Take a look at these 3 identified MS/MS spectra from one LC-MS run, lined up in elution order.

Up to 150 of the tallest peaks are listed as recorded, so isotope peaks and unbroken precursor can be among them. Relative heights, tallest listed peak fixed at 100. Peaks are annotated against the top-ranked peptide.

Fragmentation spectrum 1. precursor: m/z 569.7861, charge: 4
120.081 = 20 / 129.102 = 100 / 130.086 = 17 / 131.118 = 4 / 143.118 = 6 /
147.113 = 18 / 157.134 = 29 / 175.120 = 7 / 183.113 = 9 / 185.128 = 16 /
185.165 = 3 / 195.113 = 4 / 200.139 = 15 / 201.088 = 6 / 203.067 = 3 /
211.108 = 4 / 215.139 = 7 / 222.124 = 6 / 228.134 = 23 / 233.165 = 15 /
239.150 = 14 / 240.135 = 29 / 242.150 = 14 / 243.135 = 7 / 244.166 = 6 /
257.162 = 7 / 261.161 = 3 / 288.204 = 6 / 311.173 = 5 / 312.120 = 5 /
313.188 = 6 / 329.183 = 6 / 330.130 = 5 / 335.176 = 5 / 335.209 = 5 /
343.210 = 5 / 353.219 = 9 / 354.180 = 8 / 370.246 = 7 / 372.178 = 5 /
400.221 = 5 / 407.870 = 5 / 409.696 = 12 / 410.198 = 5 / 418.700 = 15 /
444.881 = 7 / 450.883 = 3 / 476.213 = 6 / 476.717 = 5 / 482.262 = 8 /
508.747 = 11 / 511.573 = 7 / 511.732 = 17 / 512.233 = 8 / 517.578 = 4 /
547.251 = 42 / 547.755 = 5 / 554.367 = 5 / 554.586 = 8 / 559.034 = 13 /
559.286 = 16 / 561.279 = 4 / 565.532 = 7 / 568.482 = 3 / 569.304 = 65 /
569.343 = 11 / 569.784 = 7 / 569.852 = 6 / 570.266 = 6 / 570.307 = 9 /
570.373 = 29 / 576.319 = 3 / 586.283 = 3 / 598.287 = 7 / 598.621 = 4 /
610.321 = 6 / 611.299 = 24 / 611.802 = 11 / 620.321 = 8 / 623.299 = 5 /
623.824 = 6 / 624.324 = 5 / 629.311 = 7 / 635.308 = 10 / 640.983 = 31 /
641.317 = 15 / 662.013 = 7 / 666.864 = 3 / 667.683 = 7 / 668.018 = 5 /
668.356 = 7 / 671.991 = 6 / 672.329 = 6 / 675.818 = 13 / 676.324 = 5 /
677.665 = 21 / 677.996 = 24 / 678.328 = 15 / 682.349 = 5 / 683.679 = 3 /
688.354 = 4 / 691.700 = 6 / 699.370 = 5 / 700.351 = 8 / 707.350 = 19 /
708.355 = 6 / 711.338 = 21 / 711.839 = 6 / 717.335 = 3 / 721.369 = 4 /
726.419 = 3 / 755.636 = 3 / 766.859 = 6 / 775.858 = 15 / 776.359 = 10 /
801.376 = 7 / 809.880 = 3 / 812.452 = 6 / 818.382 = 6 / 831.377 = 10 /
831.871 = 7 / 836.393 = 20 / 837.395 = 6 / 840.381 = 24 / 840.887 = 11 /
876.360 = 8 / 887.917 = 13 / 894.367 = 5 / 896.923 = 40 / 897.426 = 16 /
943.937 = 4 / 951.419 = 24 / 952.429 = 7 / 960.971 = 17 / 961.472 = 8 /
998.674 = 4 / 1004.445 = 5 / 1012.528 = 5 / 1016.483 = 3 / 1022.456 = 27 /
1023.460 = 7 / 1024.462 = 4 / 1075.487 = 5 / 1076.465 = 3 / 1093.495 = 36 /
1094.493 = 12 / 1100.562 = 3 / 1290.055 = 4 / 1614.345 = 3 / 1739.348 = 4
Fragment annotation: 147.113 (y1), 335.176 (y3), 620.321 (y5), 707.350 (y6), 354.180 (y6(2+)), 836.393 (y7), 418.700 (y7(2+)), 951.419 (y8), 476.213 (y8(2+)), 1022.456 (y9), 511.732 (y9(2+)), 1093.495 (y10), 547.251 (y10(2+)), 611.299 (y11(2+)), 407.870 (y11(3+)), 675.818 (y12(2+)), 450.883 (y12(3+)), 711.338 (y13(2+)), 775.858 (y14(2+)), 517.578 (y14(3+)), 840.381 (y15(2+)), 896.923 (y16(2+)), 598.287 (y16(3+)), 960.971 (y17(2+)), 640.983 (y17(3+)), 721.369 (y19(3+)), 228.134 (b2), 726.419 (b6), 129.102 (y1-H2O), 130.086 (y1-NH3), 818.382 (y7-H2O), 409.696 (y7-H2O(2+)), 1004.445 (y9-H2O), 1075.487 (y10-H2O), 1076.465 (y10-NH3), 766.859 (y14-H2O(2+)), 831.377 (y15-H2O(2+)), 887.917 (y16-H2O(2+)), 1016.483 (y18-NH3(2+)), 200.139 (a2), 565.532 (precursor-NH3(4+)), 569.784 (precursor(4+)), 201.088 (internal-EA), 215.139 (internal-LE-CO), 242.150 (internal-LQ), 243.135 (internal-LE), 257.162 (internal-QK), 311.173 (internal-AEK-H2O), 312.120 (internal-EEA-H2O), 329.183 (internal-AEK), 330.130 (internal-EEA), 370.246 (internal-LQK), 372.178 (internal-LEE), 400.221 (internal-AEKA), 410.198 (y7-H2O(2+) 13C), 476.717 (y8(2+) 13C), 512.233 (y9(2+) 13C), 547.755 (y10(2+) 13C), 598.621 (y16(3+) 13C), 611.802 (y11(2+) 13C), 641.317 (y17(3+) 13C), 676.324 (y12(2+) 13C), 708.355 (y6 13C), 711.839 (y13(2+) 13C), 776.359 (y14(2+) 13C), 837.395 (y7 13C), 840.887 (y15(2+) 13C), 897.426 (y16(2+) 13C), 952.429 (y8 13C), 961.472 (y17(2+) 13C), 1023.460 (y9 13C), 1024.462 (y9 13C2), 1094.493 (y10 13C)
Call: (carb)-ALQKLEEAEKAADESERGMK
Conf.: firm
Close rivals: nothing close
Molecular formula: C93H158N28O36S; Share of listed intensity explained: 58%; Bonds covered: 17 of 19

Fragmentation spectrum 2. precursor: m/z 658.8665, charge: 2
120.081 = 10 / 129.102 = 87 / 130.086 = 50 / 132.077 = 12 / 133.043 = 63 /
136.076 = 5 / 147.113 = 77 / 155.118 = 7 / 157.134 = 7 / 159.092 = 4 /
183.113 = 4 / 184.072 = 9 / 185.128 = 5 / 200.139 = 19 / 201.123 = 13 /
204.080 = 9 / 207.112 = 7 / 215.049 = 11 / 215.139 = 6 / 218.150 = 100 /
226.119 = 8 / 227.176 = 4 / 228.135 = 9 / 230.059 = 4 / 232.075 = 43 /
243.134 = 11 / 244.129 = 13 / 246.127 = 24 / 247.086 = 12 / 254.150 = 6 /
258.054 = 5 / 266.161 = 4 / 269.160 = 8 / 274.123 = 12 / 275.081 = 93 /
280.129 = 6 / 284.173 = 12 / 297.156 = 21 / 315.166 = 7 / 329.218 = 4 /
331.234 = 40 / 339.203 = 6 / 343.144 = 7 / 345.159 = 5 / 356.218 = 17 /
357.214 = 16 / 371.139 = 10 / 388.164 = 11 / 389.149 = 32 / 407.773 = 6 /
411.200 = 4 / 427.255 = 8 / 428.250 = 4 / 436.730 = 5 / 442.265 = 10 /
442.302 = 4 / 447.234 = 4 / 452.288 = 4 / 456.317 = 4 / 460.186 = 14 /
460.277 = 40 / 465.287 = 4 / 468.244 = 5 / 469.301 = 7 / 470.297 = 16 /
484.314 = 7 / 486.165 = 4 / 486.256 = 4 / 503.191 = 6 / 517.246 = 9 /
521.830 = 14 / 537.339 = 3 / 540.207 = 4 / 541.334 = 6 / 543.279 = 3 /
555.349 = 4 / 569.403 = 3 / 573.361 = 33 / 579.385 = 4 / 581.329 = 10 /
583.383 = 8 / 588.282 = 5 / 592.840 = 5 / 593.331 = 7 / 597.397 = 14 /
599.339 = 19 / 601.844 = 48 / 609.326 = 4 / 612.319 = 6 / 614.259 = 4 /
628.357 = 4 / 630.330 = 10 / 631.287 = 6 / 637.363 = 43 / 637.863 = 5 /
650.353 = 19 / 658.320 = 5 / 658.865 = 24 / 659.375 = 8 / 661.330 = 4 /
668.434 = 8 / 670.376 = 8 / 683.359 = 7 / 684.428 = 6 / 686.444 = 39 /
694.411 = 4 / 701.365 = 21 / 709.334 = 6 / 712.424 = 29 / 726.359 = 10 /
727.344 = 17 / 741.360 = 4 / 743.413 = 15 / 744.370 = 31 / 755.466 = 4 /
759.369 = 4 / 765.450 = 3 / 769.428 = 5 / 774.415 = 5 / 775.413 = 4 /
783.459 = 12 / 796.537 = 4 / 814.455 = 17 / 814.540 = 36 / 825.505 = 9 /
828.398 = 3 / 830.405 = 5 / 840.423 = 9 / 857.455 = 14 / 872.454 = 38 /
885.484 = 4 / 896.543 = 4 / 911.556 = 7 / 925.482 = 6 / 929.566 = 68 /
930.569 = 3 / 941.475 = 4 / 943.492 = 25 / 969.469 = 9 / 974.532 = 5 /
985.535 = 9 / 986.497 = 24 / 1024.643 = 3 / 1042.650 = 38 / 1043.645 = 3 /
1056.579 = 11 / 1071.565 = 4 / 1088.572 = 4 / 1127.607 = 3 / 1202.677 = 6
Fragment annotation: 147.113 (y1), 218.150 (y2), 331.234 (y3), 460.277 (y4), 573.361 (y5), 686.444 (y6), 814.540 (y7), 407.773 (y7(2+)), 929.566 (y8), 465.287 (y8(2+)), 1042.650 (y9), 521.830 (y9(2+)), 1202.677 (y10), 601.844 (y10(2+)), 275.081 (b2), 388.164 (b3), 503.191 (b4), 631.287 (b5), 744.370 (b6), 857.455 (b7), 986.497 (b8), 129.102 (y1-H2O), 130.086 (y1-NH3), 200.139 (y2-H2O), 201.123 (y2-NH3), 442.265 (y4-H2O), 555.349 (y5-H2O), 668.434 (y6-H2O), 796.537 (y7-H2O), 911.556 (y8-H2O), 1024.643 (y9-H2O), 592.840 (y10-H2O(2+)), 593.331 (y10-NH3(2+)), 614.259 (b5-NH3), 726.359 (b6-H2O), 727.344 (b6-NH3), 840.423 (b7-NH3), 969.469 (b8-NH3), 247.086 (a2), 650.353 (precursor-NH3(2+)), 658.865 (precursor(2+)), 157.134 (internal-LA-CO), 185.128 (internal-LA), 215.139 (internal-IE-CO), 227.176 (internal-LI), 243.134 (internal-IE), 244.129 (internal-DK), 246.127 (internal-C(cam)L-CO), 274.123 (internal-C(cam)L), 356.218 (internal-LIE), 357.214 (internal-LDK), 389.149 (internal-C(cam)LD), 427.255 (internal-IELA), 469.301 (internal-LIEL), 470.297 (internal-LDKL), 484.314 (internal-KLIE), 517.246 (internal-C(cam)LDK), 133.043 (Imm-C(cam)), 930.569 (y8 13C), 1043.645 (y9 13C)
Call: (carb)-AC(cam)LDKLIELAK
Conf.: firm
Close rivals: nothing close
Molecular formula: C57H101N15O18S; Share of listed intensity explained: 63%; Bonds covered: 10 of 10

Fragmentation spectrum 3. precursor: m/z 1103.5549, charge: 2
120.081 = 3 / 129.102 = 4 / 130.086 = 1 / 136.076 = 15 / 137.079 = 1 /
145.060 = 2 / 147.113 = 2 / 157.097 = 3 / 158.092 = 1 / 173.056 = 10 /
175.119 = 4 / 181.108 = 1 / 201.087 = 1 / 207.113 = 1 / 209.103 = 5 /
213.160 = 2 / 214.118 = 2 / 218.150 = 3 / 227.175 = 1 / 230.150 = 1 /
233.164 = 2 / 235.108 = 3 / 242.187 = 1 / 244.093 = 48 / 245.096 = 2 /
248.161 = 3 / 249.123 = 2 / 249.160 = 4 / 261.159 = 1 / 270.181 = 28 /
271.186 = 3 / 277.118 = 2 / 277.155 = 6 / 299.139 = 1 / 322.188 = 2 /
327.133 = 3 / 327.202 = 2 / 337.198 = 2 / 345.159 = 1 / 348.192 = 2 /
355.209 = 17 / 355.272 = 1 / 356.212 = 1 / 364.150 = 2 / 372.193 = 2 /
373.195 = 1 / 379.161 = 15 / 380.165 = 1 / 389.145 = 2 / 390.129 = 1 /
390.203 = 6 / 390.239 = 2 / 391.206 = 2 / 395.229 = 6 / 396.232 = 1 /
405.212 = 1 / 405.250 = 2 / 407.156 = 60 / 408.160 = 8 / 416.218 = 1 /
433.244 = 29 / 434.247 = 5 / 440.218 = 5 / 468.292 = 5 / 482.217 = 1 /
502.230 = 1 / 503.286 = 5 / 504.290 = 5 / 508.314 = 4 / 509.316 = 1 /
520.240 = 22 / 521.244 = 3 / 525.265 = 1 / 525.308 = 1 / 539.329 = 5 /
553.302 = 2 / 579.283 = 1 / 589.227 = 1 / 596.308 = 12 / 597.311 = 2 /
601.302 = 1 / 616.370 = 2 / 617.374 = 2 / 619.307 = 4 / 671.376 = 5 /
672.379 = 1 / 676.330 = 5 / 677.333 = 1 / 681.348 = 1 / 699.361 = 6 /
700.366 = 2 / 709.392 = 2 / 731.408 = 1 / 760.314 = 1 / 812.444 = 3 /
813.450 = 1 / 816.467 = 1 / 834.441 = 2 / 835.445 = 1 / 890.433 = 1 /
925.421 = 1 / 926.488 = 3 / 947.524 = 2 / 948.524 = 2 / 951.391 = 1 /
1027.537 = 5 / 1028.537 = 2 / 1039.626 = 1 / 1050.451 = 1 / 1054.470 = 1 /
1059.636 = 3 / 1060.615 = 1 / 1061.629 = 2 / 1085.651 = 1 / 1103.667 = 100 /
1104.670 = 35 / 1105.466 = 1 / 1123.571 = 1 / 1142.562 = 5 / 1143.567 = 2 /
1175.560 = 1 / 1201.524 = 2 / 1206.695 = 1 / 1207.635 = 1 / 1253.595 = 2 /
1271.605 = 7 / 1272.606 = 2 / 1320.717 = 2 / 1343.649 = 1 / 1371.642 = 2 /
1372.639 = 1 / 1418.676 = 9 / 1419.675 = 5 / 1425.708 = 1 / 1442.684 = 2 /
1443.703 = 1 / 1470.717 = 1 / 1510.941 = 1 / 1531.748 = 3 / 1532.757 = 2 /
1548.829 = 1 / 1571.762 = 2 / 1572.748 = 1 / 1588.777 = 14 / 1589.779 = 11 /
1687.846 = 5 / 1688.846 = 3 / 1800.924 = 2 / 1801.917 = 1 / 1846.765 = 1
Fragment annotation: 147.113 (y1), 218.150 (y2), 355.209 (y3), 468.292 (y4), 539.329 (y5), 699.361 (y6), 812.444 (y7), 926.488 (y8), 1027.537 (y9), 1142.562 (y10), 1271.605 (y11), 1418.676 (y12), 1531.748 (y13), 1588.777 (y14), 1687.846 (y15), 1800.924 (y16), 129.102 (y1-H2O), 130.086 (y1-NH3), 337.198 (y3-H2O), 1253.595 (y11-H2O), 1571.762 (y14-NH3), 270.181 (internal-LVG), 322.188 (internal-AIH), 345.159 (internal-LC(cam)A), 348.192 (internal-AYL), 372.193 (internal-LFE-H2O), 390.203 (internal-LFE), 433.244 (internal-YLVG), 482.217 (internal-C(cam)AIH), 120.081 (Imm-F), 136.076 (Imm-Y), 137.079 (Imm-Y 13C), 271.186 (internal-LVG 13C), 356.212 (y3 13C), 391.206 (internal-LFE 13C), 434.247 (internal-YLVG 13C), 700.366 (y6 13C), 813.450 (y7 13C), 1028.537 (y9 13C), 1143.567 (y10 13C), 1272.606 (y11 13C), 1419.675 (y12 13C), 1532.757 (y13 13C), 1589.779 (y14 13C), 1688.846 (y15 13C), 1801.917 (y16 13C)
Call: (ac)-EAYLVGLFEDTNLC(cam)AIHAK
Conf.: good
Close rivals: nothing close
Molecular formula: C99H152N24O31S; Share of listed intensity explained: 32%; Bonds covered: 16 of 18

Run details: The sample material stems from Homo sapiens. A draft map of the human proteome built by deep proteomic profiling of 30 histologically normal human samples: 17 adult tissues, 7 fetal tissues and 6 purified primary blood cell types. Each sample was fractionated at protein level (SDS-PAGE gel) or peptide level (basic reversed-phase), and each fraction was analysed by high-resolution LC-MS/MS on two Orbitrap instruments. Experimental condition: clinical group: histologically normal; time: adult; material: natural killer cells; extract: basic reversed-phase peptide fractionation; method: basic reversed-phase fractionation, LTQ Orbitrap Elite; fraction: 20. MS/MS fragmentation: HCD.